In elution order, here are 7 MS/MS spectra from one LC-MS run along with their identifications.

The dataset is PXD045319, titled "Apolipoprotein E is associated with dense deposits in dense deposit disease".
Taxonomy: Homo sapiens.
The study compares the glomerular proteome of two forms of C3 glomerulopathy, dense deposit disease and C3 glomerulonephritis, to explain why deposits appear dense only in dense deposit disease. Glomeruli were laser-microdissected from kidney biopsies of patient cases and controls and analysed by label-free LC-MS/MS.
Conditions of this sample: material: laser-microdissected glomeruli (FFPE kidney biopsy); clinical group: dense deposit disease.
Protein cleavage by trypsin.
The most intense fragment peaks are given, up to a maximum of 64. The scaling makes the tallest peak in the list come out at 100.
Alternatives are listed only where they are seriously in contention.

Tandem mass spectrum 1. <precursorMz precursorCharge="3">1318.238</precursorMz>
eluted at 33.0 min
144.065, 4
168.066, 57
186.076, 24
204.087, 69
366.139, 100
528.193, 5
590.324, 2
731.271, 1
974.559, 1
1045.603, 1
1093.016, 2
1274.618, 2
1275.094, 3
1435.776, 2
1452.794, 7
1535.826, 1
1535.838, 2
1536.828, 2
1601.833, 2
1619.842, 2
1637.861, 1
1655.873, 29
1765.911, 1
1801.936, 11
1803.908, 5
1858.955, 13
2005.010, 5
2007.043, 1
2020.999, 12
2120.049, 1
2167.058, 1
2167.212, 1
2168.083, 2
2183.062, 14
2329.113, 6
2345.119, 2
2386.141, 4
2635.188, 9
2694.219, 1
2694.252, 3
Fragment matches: [(590.324, "y6"), (974.559, "y10"), (1045.603, "y11"), (144.065, "HexNAc fragment oxonium"), (168.066, "HexNAc-2H2O oxonium"), (186.076, "HexNAc-H2O oxonium"), (204.087, "HexNAc oxonium"), (366.139, "HexHexNAc oxonium"), (528.193, "Hex2HexNAc oxonium"), (1452.794, "Y0"), (1655.873, "Y1"), (1801.936, "Y1+Fuc"), (1858.955, "Y2"), (2005.010, "Y2+Fuc"), (2020.999, "Y3"), (2183.062, "Y4"), (2345.119, "Y5")]
Putative IDs: {"GVHN[Glycan:HexNAc6Hex7Fuc1]ASLALSASIGR picked at isotope +1": "high, 90%"}
Mods: an N-glycan of composition HexNAc6Hex7Fuc1 on N4
Formula: C157H263N27O89
Monoisotopic mass: 3950.6884 Da
Neutral mass: 3951.692 Da (M+1 peak)

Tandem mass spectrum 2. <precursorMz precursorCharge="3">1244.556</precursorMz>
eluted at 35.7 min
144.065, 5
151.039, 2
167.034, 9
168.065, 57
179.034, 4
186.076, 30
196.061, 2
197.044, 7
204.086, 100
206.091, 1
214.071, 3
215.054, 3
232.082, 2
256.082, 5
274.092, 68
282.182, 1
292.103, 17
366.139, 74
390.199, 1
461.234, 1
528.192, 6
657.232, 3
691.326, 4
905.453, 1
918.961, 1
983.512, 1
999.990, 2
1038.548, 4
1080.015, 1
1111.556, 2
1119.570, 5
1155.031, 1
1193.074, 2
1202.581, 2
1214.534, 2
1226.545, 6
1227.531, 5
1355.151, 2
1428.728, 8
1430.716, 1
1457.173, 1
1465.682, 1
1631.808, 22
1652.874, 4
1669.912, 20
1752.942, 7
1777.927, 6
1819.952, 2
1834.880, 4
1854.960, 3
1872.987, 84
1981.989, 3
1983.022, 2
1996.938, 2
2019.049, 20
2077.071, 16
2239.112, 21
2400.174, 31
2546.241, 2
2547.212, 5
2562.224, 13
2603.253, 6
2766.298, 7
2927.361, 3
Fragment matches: [(390.199, "y3"), (461.234, "y4"), (691.326, "y6"), (905.453, "y8"), (1428.728, "y13"), (144.065, "HexNAc fragment oxonium"), (168.065, "HexNAc-2H2O oxonium"), (186.076, "HexNAc-H2O oxonium"), (204.086, "HexNAc oxonium"), (274.092, "NeuAc-H2O oxonium"), (292.103, "NeuAc oxonium"), (366.139, "HexHexNAc oxonium"), (528.192, "Hex2HexNAc oxonium"), (657.232, "HexHexNAcNeuAc oxonium"), (1038.548, "Y2^2"), (1111.556, "Y2+Fuc^2"), (1119.570, "Y3^2"), (1669.912, "Y0"), (1872.987, "Y1"), (2019.049, "Y1+Fuc"), (2400.174, "Y4"), (2562.224, "Y5"), (282.182, "int IPA")]
Putative IDs: {"KIPAIN[Glycan:HexNAc4Hex5Fuc1NeuAc1]QTITEANEK picked at isotope +2": "high, 90%"}
Mods: an N-glycan of composition HexNAc4Hex5Fuc1NeuAc1 on N6
Formula: C151H253N25O82
Monoisotopic mass: 3728.6396 Da
Neutral mass: 3730.646 Da (M+2 peak)

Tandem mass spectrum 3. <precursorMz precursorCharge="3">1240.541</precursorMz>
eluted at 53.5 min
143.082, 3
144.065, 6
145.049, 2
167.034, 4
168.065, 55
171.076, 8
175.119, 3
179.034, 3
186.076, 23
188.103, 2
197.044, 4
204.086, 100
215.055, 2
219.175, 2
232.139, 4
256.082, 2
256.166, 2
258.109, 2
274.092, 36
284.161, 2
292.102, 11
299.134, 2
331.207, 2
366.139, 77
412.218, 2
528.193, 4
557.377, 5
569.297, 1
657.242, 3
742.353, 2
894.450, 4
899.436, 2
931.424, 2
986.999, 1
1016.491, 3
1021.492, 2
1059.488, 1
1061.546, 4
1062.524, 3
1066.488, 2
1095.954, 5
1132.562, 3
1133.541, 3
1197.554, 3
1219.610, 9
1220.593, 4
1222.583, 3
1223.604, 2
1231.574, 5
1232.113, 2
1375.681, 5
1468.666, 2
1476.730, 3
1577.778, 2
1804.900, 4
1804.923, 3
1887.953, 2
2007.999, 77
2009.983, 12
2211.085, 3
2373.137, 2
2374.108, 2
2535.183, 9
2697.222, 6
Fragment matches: [(175.119, "y1"), (232.139, "y2"), (331.207, "y3"), (557.377, "y5"), (1061.546, "y10"), (1132.562, "y11"), (1219.610, "y12"), (1375.681, "y14"), (1476.730, "y15"), (1577.778, "y16"), (1133.541, "b12"), (412.218, "b4-18"), (569.297, "b6-17"), (144.065, "HexNAc fragment oxonium"), (168.065, "HexNAc-2H2O oxonium"), (186.076, "HexNAc-H2O oxonium"), (204.086, "HexNAc oxonium"), (274.092, "NeuAc-H2O oxonium"), (292.102, "NeuAc oxonium"), (366.139, "HexHexNAc oxonium"), (528.193, "Hex2HexNAc oxonium"), (657.242, "HexHexNAcNeuAc oxonium"), (1804.923, "Y0"), (2007.999, "Y1"), (2211.085, "Y2"), (2373.137, "Y3"), (2535.183, "Y4"), (2697.222, "Y5")]
Putative IDs: {"LN[Glycan:HexNAc4Hex5NeuAc1]TTGVSAGC[Carbamidomethyl]TADLLVGR picked at isotope +1": "high, 90%"}
Mods: an N-glycan of composition HexNAc4Hex5NeuAc1 on N2 and carbamidomethylation on C10
Formula: C147H248N28O80S
Monoisotopic mass: 3717.5919 Da
Neutral mass: 3718.601 Da (M+1 peak)

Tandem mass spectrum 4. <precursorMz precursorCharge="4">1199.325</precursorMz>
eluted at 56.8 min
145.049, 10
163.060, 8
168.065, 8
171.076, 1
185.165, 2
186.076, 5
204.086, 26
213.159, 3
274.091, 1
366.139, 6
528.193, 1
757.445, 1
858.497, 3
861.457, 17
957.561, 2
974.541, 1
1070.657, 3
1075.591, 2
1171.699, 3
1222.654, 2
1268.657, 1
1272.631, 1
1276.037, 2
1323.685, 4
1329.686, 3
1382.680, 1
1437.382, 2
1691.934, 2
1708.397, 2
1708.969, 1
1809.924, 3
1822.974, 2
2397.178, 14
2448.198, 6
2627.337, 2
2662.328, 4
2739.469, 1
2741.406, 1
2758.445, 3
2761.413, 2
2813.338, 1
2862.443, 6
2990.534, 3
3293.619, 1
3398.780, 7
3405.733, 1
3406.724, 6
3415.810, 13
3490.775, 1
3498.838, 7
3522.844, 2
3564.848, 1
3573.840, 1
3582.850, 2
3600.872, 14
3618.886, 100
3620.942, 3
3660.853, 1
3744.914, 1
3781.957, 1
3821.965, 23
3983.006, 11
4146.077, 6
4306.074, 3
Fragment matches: [(861.457, "y7"), (974.541, "y8"), (1075.591, "y9"), (1222.654, "y10"), (213.159, "b2"), (757.445, "b7"), (858.497, "b8"), (957.561, "b9"), (1171.699, "b11"), (1691.934, "b16"), (1822.974, "b17"), (185.165, "a2"), (168.065, "HexNAc-2H2O oxonium"), (186.076, "HexNAc-H2O oxonium"), (204.086, "HexNAc oxonium"), (366.139, "HexHexNAc oxonium"), (528.193, "Hex2HexNAc oxonium"), (1708.397, "Y0^2"), (3415.810, "Y0"), (3618.886, "Y1"), (3821.965, "Y2"), (4146.077, "Y4")]
Putative IDs: {"LVLSSEKTVLTPATNHMGN[Glycan:HexNAc2Hex6]VTFTIPANREFK": "high, 90%"}
Mods: an N-glycan of composition HexNAc2Hex6 on N19
Formula: C204H333N43O86S
Monoisotopic mass: 4793.2727 Da
Neutral mass: 4793.271 Da

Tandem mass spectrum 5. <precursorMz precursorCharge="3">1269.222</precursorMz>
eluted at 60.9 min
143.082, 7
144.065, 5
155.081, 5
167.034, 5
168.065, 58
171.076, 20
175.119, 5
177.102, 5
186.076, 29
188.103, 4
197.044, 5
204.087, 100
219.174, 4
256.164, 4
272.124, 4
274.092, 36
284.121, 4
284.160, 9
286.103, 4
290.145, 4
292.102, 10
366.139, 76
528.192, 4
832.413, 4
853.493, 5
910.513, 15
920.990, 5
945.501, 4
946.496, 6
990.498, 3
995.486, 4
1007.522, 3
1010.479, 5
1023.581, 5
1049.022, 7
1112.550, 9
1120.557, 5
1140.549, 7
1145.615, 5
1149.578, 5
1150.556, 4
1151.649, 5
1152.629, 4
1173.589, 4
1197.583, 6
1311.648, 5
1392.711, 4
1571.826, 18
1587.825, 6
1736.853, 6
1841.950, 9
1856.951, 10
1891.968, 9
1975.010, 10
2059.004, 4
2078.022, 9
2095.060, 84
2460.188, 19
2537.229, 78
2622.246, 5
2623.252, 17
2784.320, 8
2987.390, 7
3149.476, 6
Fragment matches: [(175.119, "y1"), (290.145, "y2"), (832.413, "y7"), (945.501, "y8"), (1145.615, "y10"), (144.065, "HexNAc fragment oxonium"), (168.065, "HexNAc-2H2O oxonium"), (186.076, "HexNAc-H2O oxonium"), (204.087, "HexNAc oxonium"), (274.092, "NeuAc-H2O oxonium"), (292.102, "NeuAc oxonium"), (366.139, "HexHexNAc oxonium"), (528.192, "Hex2HexNAc oxonium"), (946.496, "Y0^2"), (1149.578, "Y2^2"), (1891.968, "Y0"), (2095.060, "Y1"), (2460.188, "Y3"), (2622.246, "Y4")]
Putative IDs: {"NELYN[Glycan:HexNAc4Hex5NeuAc1]ITVLAIDKDDR": "high, 90%"}
Mods: an N-glycan of composition HexNAc4Hex5NeuAc1 on N5
Formula: C155H253N27O82
Monoisotopic mass: 3804.6457 Da
Neutral mass: 3804.644 Da

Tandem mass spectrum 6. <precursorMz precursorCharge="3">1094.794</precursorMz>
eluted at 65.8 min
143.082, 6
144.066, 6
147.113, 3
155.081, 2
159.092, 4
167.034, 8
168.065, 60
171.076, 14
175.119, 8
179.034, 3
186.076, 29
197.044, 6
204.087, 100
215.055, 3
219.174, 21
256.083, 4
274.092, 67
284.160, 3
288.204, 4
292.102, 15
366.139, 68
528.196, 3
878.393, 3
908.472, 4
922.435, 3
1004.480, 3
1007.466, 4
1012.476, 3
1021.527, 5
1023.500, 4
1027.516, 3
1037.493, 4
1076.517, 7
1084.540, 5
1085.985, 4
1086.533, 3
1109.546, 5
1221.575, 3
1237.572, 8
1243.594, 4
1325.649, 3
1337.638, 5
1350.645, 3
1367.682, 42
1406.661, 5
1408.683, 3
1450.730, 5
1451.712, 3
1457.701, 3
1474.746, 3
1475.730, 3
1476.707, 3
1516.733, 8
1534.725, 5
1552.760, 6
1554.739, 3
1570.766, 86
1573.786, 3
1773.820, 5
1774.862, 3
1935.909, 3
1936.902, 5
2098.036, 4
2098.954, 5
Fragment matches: [(147.113, "y1"), (908.472, "y8"), (922.435, "b8"), (1221.575, "b11"), (1004.480, "b9-17"), (144.066, "HexNAc fragment oxonium"), (168.065, "HexNAc-2H2O oxonium"), (186.076, "HexNAc-H2O oxonium"), (204.087, "HexNAc oxonium"), (274.092, "NeuAc-H2O oxonium"), (292.102, "NeuAc oxonium"), (366.139, "HexHexNAc oxonium"), (528.196, "Hex2HexNAc oxonium"), (1367.682, "Y0"), (1570.766, "Y1"), (1773.820, "Y2"), (1935.909, "Y3"), (1936.902, "Y3 isotope")]
Putative IDs: {"N[Glycan:HexNAc4Hex5NeuAc1]MTLFSDLVAEK picked at isotope +1": "high, 90%"}
Mods: an N-glycan of composition HexNAc4Hex5NeuAc1 on N1
Formula: C133H217N19O73S
Monoisotopic mass: 3280.3573 Da
Neutral mass: 3281.360 Da (M+1 peak)

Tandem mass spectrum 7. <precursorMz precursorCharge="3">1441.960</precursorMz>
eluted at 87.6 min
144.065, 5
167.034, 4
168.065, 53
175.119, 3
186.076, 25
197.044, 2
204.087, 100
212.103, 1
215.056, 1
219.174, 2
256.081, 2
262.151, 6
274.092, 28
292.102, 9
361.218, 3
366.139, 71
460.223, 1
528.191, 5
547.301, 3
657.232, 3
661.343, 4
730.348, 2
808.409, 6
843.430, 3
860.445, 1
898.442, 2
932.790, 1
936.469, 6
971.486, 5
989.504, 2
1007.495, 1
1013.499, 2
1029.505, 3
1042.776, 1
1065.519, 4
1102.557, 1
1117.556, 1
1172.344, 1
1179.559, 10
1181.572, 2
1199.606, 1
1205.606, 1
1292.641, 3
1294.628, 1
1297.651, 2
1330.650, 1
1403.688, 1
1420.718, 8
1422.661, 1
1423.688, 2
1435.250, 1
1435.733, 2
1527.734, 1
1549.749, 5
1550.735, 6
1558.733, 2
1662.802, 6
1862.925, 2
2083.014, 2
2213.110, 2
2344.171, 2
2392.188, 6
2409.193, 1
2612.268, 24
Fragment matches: [(175.119, "y1"), (262.151, "y2"), (361.218, "y3"), (547.301, "y4"), (661.343, "y5"), (808.409, "y6"), (936.469, "y7"), (1065.519, "y8"), (1179.559, "y9"), (1292.641, "y10"), (1420.718, "y11"), (1549.749, "y12"), (1662.802, "y13"), (460.223, "b4"), (860.445, "b8"), (989.504, "b9"), (1117.556, "b10"), (1862.925, "b16"), (1403.688, "y11-17"), (730.348, "b7-17"), (843.430, "b8-17"), (971.486, "b9-18"), (144.065, "HexNAc fragment oxonium"), (168.065, "HexNAc-2H2O oxonium"), (186.076, "HexNAc-H2O oxonium"), (204.087, "HexNAc oxonium"), (274.092, "NeuAc-H2O oxonium"), (292.102, "NeuAc oxonium"), (366.139, "HexHexNAc oxonium"), (528.191, "Hex2HexNAc oxonium"), (657.232, "HexHexNAcNeuAc oxonium"), (2409.193, "Y0"), (2612.268, "Y1")]
Putative IDs: {"MLN[Glycan:HexNAc4Hex5NeuAc1]TSSLLEQLNEQFNWVSR picked at isotope +1": "high, 90%"}
Mods: an N-glycan of composition HexNAc4Hex5NeuAc1 on N3
Formula: C178H284N34O87S
Monoisotopic mass: 4321.8565 Da
Neutral mass: 4322.858 Da (M+1 peak)